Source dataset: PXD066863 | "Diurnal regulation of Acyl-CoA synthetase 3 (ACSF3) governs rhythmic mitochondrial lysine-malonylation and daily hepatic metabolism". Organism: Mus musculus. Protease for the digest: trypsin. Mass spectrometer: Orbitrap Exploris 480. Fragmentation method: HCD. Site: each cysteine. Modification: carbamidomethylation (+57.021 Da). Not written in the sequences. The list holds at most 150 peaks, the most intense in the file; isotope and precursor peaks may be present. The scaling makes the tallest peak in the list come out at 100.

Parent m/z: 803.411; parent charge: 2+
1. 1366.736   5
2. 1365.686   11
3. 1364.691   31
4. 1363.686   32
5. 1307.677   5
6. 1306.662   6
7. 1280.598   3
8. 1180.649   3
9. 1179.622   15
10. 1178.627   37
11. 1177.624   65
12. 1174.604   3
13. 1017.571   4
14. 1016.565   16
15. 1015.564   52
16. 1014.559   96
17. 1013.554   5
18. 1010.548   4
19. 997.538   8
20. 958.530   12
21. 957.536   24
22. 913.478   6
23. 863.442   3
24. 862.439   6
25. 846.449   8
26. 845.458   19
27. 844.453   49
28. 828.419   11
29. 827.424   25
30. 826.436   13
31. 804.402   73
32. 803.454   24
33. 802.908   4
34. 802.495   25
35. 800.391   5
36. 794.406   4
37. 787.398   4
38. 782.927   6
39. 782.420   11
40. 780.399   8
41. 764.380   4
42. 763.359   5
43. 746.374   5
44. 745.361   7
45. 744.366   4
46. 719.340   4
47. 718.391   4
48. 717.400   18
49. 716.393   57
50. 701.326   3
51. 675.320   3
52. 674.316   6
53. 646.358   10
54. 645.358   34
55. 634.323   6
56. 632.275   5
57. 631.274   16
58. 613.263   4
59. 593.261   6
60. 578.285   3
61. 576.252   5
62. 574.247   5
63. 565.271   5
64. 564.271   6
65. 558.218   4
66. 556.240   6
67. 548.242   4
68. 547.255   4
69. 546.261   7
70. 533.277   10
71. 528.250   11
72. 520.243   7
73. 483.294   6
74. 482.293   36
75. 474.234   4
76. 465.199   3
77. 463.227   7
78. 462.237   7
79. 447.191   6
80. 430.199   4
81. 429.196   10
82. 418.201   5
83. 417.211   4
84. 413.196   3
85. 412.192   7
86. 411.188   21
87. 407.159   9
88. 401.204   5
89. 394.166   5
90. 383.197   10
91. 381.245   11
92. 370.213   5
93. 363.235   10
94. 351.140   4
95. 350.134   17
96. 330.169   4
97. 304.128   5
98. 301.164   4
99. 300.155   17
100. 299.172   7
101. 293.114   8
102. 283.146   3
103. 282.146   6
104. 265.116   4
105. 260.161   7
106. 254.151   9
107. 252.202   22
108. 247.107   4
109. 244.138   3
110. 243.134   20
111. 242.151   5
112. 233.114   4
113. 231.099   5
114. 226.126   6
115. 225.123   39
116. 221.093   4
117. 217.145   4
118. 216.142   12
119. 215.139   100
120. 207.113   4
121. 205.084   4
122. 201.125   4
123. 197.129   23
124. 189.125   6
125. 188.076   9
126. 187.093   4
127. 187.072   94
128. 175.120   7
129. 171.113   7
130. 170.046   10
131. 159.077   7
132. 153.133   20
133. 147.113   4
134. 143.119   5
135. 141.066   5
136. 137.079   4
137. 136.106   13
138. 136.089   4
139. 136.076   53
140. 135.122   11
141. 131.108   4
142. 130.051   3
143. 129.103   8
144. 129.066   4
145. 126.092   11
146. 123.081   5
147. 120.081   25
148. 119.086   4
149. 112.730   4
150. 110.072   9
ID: ELGEYGLQAYTEVK[Label:13C(6)]
Conf.: 99%
Not ruled out: nothing close
Modified residues: a heavy SILAC label on K14
Share of listed intensity explained: 69%
Bonds covered: 12 of 13
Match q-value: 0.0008
Protein: Aldehyde dehydrogenase, mitochondrial (Aldh2, P47738)
Protein positions: 495-508
Precursor neutral mass: 1604.807 Da
Stretches of unproven order: E1-L2
Fragment assignments: 153.133 (y1), 252.202 (y2), 381.245 (y3), 482.293 (y4), 645.358 (y5), 716.393 (y6), 844.453 (y7), 957.536 (y8), 1014.559 (y9), 1177.624 (y10), 1306.662 (y11), 1363.686 (y12), 243.134 (b2), 300.155 (b3), 429.196 (b4), 135.122 (y1-H2O), 136.106 (y1-NH3), 363.235 (y3-H2O), 826.436 (y7-H2O), 827.424 (y7-NH3), 997.538 (y9-NH3), 225.123 (b2-H2O), 282.146 (b3-H2O), 411.188 (b4-H2O), 574.247 (b5-H2O), 631.274 (b6-H2O), 215.139 (a2), 401.204 (a4), 794.406 (parent-H2O++), 143.119 (internal LG-CO), 159.077 (internal GE-CO), 171.113 (internal LG), 187.072 (internal GE), 221.093 (internal YG), 231.099 (internal TE), 242.151 (internal LQ), 247.107 (internal YT-H2O), 265.116 (internal YT), 293.114 (internal EY), 299.172 (internal GLQ), 330.169 (internal TEV), 350.134 (internal GEY), 407.159 (internal GEYG), 462.237 (internal YGLQ), 465.199 (internal AYTE), 136.076 (immonium Y), 137.079 (immonium Y 13C), 188.076 (internal GE 13C), 216.142 (a2 13C), 217.145 (a2 13C2), 226.126 (b2-H2O 13C), 244.138 (b2 13C), 351.140 (internal GEY 13C), 412.192 (b4-H2O 13C), 413.196 (b4-H2O 13C2), 430.199 (b4 13C), 483.294 (y4 13C), 632.275 (b6-H2O 13C), 646.358 (y5 13C), 717.400 (y6 13C), 845.458 (y7 13C), 958.530 (y8 13C), 1015.564 (y9 13C), 1016.565 (y9 13C2), 1017.571 (y9 13C3), 1178.627 (y10 13C), 1179.622 (y10 13C2), 1364.691 (y12 13C), 1365.686 (y12 13C2)